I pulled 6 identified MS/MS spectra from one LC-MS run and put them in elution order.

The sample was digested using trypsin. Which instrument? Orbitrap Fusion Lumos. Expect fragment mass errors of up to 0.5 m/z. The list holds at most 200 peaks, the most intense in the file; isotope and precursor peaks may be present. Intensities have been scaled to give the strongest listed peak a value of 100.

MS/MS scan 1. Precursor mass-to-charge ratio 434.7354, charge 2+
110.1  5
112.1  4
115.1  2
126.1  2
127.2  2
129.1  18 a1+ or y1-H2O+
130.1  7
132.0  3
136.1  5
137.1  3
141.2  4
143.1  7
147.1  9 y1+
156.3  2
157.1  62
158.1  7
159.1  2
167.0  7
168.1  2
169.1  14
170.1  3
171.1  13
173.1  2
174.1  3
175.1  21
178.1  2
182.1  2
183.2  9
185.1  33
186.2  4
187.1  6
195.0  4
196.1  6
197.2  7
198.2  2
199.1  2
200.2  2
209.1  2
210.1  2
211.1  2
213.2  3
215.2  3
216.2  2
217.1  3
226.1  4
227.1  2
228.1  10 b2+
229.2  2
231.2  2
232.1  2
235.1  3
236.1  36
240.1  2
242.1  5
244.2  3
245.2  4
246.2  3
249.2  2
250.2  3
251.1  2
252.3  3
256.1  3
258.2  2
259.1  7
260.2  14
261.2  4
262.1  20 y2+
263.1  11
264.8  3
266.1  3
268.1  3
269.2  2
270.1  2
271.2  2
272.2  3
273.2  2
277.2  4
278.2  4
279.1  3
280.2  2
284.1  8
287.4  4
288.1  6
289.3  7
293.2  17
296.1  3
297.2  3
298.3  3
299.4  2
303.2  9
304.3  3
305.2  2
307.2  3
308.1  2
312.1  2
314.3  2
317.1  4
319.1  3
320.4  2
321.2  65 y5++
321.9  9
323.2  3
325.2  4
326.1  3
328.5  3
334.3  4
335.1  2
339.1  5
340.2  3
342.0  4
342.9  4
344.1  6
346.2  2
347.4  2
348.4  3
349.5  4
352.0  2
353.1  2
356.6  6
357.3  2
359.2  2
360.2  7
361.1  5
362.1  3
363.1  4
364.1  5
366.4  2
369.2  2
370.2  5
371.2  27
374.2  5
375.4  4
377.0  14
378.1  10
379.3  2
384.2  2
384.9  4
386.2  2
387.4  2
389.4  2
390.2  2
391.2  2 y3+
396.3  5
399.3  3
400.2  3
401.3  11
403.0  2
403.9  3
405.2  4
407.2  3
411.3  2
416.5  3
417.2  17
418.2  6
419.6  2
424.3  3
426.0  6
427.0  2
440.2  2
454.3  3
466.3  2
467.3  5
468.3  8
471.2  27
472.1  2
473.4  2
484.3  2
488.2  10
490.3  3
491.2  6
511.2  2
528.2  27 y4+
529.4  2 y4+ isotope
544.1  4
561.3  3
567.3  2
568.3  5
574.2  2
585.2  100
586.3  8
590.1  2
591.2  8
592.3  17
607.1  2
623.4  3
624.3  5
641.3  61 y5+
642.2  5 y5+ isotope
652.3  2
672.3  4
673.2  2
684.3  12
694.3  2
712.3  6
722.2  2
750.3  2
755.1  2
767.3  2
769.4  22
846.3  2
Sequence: RAIHEDK (probable)
Mods: none
Bonds covered: 5 of 6

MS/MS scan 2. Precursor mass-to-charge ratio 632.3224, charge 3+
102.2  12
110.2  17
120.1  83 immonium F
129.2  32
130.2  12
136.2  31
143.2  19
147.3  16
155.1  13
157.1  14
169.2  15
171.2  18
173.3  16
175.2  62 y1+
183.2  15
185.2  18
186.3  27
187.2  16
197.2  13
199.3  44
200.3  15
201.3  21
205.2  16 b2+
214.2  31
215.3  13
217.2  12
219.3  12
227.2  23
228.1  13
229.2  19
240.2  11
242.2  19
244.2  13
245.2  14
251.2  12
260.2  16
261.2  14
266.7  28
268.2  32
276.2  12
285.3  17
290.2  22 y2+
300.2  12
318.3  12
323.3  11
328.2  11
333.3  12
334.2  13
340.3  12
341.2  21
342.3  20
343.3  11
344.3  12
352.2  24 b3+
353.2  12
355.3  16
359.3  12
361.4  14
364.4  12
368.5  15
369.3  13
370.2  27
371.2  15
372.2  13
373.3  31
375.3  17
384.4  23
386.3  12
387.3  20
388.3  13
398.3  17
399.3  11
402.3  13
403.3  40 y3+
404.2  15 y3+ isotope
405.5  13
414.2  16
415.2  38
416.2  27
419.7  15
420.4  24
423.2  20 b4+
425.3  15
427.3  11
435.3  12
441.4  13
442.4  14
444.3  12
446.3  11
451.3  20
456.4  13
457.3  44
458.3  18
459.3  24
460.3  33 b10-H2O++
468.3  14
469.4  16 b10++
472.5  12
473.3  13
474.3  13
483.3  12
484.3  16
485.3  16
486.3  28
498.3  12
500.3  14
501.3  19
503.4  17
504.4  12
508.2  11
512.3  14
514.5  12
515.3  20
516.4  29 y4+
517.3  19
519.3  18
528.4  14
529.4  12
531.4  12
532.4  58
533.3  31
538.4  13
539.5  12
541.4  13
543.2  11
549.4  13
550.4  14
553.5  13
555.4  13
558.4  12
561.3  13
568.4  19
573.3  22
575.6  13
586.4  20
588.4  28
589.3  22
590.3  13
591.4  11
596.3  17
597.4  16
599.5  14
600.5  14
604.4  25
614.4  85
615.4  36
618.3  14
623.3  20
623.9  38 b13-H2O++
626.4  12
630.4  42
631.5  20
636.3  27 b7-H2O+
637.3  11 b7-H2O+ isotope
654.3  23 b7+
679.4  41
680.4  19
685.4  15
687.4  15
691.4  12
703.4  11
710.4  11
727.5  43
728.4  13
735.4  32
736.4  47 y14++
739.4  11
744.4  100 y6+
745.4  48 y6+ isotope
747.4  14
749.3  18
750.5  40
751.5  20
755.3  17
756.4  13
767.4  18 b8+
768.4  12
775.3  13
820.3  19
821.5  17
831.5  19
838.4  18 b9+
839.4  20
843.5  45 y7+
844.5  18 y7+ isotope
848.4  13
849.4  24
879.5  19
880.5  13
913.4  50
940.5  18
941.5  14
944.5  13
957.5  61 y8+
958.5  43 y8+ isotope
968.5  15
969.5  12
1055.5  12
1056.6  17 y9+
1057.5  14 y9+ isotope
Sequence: FGM(+15.99)AGSSIAVNVNNLLDR selected as M+1 (probable)
Mods: oxidation on M3
Bonds covered: 13 of 17

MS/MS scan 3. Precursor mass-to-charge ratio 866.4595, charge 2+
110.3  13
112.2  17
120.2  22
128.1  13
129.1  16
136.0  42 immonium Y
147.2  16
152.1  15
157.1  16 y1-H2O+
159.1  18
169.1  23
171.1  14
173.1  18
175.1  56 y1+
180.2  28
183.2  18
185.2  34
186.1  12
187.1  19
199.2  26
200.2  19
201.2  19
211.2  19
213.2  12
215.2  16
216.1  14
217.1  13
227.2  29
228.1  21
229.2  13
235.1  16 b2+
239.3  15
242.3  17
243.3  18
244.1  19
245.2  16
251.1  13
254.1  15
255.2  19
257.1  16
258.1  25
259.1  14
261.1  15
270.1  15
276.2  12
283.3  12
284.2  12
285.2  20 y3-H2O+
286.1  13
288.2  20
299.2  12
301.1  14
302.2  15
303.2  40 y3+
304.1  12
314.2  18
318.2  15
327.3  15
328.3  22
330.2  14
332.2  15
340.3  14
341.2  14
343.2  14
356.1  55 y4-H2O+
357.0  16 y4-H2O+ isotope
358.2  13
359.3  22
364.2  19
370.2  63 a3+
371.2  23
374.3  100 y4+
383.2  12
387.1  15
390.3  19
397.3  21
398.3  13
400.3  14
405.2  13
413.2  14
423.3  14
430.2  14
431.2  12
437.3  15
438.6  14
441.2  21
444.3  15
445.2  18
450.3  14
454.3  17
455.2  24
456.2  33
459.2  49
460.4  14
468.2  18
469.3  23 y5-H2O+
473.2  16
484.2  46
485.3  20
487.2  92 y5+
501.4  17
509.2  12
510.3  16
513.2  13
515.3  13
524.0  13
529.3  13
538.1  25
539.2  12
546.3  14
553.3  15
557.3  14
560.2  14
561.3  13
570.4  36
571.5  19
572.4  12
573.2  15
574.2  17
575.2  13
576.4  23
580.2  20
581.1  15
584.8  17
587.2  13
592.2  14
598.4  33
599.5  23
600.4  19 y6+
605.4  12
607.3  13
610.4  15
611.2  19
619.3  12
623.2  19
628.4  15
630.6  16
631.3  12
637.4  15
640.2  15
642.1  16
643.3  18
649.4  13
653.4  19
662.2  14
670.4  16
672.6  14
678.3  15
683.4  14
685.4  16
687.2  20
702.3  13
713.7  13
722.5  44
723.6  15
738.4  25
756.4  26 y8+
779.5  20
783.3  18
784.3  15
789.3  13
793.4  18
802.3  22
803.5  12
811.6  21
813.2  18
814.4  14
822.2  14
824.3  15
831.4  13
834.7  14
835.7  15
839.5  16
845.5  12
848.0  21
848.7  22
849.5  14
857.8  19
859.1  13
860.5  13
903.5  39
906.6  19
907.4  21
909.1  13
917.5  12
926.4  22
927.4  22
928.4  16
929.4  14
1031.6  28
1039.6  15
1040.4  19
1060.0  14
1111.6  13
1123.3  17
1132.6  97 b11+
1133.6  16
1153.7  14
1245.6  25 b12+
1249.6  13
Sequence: AYYSPAPEPGVLLAGAR (secure)
Mods: none
Bonds covered: 7 of 16

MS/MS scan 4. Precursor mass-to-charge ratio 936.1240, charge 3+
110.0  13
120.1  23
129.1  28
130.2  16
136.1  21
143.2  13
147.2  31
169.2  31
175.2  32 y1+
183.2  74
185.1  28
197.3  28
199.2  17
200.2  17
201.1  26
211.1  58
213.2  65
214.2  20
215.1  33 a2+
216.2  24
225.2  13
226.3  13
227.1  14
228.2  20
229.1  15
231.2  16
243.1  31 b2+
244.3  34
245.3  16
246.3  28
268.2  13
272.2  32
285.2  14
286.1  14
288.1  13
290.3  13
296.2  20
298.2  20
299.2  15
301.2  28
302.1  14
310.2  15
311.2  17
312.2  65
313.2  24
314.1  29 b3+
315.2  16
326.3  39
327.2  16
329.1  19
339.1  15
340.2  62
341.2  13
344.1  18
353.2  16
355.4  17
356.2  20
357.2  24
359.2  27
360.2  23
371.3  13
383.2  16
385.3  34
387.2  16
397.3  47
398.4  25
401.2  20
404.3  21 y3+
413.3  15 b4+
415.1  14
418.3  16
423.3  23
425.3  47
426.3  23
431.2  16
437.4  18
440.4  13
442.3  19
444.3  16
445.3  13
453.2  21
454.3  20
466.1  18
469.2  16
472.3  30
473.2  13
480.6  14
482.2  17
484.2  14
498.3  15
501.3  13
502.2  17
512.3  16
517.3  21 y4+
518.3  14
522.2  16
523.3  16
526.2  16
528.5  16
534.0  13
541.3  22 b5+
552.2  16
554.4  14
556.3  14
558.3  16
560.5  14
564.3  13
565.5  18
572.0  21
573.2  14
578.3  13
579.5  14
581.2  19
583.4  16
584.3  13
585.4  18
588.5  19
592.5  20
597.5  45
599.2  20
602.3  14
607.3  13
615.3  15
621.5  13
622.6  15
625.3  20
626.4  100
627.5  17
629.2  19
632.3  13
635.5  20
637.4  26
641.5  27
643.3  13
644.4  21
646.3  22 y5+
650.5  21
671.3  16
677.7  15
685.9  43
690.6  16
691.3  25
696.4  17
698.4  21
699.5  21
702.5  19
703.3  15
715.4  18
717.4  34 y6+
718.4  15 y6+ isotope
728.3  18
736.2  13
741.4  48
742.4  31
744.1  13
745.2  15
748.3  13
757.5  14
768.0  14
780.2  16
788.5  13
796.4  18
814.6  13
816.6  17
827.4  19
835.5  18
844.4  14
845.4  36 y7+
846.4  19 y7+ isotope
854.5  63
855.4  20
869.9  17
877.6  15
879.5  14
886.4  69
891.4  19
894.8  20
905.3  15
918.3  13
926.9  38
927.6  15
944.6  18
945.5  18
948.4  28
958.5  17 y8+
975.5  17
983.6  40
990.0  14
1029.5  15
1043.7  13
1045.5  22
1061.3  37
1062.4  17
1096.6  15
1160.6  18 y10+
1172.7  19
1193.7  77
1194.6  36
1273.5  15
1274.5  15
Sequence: ELAVQSANSTNSQSDLDSIQAEITQR selected as M+1 (probable)
Mods: none
Bonds covered: 12 of 25

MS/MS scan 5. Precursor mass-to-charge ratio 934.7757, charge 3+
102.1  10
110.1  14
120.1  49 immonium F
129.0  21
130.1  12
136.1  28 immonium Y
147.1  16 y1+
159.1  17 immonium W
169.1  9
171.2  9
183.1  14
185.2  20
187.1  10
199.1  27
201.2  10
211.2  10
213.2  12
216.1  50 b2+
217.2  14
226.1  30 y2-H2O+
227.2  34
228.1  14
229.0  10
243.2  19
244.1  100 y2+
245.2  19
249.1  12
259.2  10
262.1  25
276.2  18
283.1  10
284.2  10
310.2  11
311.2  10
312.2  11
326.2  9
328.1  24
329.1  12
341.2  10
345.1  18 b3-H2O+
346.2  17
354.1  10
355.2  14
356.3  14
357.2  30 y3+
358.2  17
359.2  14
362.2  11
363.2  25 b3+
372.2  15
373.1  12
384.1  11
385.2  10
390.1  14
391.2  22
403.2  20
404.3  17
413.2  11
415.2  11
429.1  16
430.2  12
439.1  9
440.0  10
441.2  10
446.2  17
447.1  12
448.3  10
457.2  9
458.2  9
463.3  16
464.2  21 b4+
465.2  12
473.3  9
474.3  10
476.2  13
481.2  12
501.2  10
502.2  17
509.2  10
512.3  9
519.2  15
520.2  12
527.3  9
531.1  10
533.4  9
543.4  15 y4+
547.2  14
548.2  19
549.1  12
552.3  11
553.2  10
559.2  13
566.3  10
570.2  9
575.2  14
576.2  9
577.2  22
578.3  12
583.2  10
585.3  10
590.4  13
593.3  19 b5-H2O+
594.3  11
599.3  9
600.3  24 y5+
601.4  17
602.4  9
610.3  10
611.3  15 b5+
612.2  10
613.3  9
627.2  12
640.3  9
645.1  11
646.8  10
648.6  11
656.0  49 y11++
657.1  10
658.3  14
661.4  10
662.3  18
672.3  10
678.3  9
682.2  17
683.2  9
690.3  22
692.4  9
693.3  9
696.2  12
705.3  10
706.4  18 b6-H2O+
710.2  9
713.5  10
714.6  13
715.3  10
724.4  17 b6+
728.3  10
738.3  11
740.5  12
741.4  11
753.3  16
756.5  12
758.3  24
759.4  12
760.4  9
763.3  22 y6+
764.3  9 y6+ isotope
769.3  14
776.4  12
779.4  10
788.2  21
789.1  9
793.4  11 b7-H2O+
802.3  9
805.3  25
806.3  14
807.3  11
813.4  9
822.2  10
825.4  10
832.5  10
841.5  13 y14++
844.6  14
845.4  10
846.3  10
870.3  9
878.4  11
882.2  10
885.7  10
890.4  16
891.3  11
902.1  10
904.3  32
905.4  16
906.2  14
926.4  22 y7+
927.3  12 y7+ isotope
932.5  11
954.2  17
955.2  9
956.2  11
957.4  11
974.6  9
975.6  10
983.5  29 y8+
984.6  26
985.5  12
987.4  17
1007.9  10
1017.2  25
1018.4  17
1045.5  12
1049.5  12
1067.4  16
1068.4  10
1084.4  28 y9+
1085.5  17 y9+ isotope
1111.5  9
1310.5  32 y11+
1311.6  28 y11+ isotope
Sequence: TNFTFLSYFQNEPETGYYGWLPK (secure)
Mods: none
Bonds covered: 16 of 22

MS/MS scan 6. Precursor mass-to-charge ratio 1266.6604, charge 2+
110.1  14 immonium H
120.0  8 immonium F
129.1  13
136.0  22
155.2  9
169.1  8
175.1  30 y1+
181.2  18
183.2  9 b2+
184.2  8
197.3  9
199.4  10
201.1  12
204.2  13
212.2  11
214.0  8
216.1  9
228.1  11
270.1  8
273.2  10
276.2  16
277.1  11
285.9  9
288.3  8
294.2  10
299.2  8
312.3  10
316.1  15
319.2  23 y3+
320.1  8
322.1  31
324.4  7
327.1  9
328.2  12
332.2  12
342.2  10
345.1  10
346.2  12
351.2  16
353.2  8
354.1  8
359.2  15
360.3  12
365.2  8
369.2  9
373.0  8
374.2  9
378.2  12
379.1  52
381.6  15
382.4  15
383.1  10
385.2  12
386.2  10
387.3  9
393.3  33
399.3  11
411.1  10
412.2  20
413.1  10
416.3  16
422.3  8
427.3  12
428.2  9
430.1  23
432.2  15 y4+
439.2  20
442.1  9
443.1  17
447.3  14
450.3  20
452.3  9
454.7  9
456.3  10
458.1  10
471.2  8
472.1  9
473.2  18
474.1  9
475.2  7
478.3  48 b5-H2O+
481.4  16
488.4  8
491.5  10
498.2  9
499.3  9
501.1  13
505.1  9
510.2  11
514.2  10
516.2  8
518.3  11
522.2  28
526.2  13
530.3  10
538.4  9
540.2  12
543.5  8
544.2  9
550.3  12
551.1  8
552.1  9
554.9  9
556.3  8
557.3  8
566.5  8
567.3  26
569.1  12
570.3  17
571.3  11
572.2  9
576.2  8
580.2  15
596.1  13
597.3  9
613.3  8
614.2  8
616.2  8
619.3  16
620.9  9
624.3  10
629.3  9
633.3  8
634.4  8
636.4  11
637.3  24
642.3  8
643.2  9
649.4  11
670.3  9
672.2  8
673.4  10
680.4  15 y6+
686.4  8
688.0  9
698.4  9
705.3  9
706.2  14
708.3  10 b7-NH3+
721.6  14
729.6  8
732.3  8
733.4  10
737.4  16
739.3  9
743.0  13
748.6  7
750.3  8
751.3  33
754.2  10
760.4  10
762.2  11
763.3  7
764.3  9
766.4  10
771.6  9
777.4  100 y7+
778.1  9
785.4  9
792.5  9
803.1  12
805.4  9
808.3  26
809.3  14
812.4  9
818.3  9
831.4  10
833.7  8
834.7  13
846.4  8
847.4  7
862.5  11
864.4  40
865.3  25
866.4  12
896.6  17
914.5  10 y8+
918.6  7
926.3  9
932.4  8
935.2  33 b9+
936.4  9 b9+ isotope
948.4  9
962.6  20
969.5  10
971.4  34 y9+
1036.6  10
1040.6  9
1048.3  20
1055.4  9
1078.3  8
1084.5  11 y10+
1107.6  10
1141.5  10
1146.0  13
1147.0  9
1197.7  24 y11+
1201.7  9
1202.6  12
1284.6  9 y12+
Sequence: (-17.03)-QALAEDNLPLAESLLGHPFTISGR (probable) / AVAHVGNTVISGLNGYIGAGIGAYEK selected as M+1 (outside chance)
Different peptides fit this precursor.
Mods: cyclisation to pyroglutamate on the N-terminus
Bonds covered: 12 of 23